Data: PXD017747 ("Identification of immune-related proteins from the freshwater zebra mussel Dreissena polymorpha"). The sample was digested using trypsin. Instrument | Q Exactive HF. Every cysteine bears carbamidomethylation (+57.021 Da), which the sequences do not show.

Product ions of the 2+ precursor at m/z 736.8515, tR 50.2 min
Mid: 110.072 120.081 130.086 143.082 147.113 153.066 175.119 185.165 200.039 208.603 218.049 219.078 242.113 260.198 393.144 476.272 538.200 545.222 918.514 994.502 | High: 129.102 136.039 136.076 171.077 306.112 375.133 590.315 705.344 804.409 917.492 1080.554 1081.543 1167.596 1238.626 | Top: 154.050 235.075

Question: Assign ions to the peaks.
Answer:
147.113 → y1 +K
260.198 → y2 +L
476.272 → y4 +SE
590.315 → y5 +N
705.344 → y6 +D
804.409 → y7 +V
917.492 → y8 +I
1080.554 → y9 +Y
1167.596 → y10 +S
1238.626 → y11 +A
235.075 → b2 +SM[+15.9949]
306.112 → b3 +A
393.144 → b4 +S
129.102 → y1-H2O
130.086 → y1-NH3
171.077 → b2-CH4SO
242.113 → b3-CH4SO
375.133 → b4-H2O
538.200 → b5-H2O
219.078 → M[+15.9949]A internal
136.076 → Y immonium

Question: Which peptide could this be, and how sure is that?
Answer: SM[+15.9949]ASYIVDNSELK - 99%

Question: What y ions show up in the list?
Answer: y1, y2, y4, y5, y6, y7, y8, y9, y10 and y11.